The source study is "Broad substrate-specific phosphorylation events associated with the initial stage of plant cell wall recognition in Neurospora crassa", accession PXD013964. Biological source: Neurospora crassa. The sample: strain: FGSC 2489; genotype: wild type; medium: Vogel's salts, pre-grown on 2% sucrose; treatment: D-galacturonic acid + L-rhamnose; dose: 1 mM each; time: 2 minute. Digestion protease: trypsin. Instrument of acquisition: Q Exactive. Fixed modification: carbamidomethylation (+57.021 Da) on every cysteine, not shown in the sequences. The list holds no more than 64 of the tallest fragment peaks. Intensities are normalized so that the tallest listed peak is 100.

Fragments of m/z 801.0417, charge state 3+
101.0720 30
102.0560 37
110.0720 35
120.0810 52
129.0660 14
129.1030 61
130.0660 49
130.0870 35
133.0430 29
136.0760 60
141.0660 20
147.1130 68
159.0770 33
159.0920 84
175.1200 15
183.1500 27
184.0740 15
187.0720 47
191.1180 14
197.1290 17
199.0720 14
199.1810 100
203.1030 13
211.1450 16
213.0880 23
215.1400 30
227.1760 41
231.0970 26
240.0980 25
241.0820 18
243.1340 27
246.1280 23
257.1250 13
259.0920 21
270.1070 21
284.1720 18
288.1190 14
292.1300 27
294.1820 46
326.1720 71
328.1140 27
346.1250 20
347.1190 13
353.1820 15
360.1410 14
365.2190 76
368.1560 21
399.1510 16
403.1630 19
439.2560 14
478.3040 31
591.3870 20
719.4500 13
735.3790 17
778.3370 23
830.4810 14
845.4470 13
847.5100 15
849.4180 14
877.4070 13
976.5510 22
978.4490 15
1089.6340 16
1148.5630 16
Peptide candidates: {"GETEEEYQWCLEQQLIAFK": "99%"}
Modified residues: only the fixed ones
Mass error: +3.7 ppm
Explained intensity: 48%
Bond coverage: 11 of 18
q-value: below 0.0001
Organism: Neurospora crassa
Measured neutral mass: 2400.103 Da
Order taken from the database: G1-E2, E4-C10
Annotation: 147.1130 -> y1; 294.1820 -> y2; 365.2190 -> y3; 478.3040 -> y4; 591.3870 -> y5; 719.4500 -> y6; 847.5100 -> y7; 976.5510 -> y8; 1089.6340 -> y9; 187.0720 -> b2; 288.1190 -> b3; 129.1030 -> y1-H2O; 130.0870 -> y1-NH3; 830.4810 -> y7-NH3; 270.1070 -> b3-H2O; 399.1510 -> b4-H2O; 159.0770 -> a2; 360.1410 -> internal-ETE; 403.1630 -> internal-CLE; 101.0720 -> imm. Q; 102.0560 -> imm. E; 120.0810 -> imm. F; 133.0430 -> imm. C(cam); 136.0760 -> imm. Y; 159.0920 -> imm. W